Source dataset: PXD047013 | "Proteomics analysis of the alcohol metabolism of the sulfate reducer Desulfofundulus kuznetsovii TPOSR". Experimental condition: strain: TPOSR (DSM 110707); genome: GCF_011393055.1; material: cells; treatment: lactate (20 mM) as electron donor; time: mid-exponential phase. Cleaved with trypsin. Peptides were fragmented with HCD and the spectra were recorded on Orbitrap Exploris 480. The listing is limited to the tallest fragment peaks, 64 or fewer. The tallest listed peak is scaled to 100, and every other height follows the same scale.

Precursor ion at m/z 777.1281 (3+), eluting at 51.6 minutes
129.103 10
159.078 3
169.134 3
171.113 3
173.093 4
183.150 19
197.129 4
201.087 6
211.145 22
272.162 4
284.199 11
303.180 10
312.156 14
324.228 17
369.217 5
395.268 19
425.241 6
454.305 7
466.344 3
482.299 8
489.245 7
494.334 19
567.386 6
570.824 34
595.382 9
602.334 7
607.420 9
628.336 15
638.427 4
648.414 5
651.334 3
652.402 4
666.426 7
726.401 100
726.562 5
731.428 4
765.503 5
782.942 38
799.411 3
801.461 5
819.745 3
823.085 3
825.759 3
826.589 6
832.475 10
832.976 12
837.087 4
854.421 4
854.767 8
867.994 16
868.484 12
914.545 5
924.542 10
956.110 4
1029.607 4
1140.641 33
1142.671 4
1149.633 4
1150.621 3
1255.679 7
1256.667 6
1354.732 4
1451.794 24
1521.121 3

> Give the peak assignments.
303.180: y3
489.245: y5
602.334: y6
801.461: y8
914.545: y9
1140.641: y11
570.824: y11++
1255.679: y12
628.336: y12++
1354.732: y13
1451.794: y14
726.401: y14++
782.942: y15++
832.475: y16++
867.994: y17++
924.542: y18++
1029.607: y20++
159.078: b2
272.162: b3
369.217: b4
482.299: b5
595.382: b6
666.426: b7
648.414: b7-H2O
454.305: a5
567.386: a6
638.427: a7
169.134: internal-PV-CO
171.113: internal-GL
183.150: internal-LP-CO
197.129: internal-PV
211.145: internal-LP
284.199: internal-LAV
312.156: internal-PVD
324.228: internal-LPL
395.268: internal-PLLA
425.241: internal-LPVD
494.334: internal-PLLAV
607.420: internal-PLLAVL
651.334: internal-PVDPEL
652.402: internal-PELAKL
832.976: y16++ isotope

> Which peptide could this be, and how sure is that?
TGLPLLAVLPVDPELAKLADAGR
Confidence: firm
Other candidates: none found

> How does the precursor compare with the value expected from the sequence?
m/z (calc) = 777.1212; error = +8.9 ppm.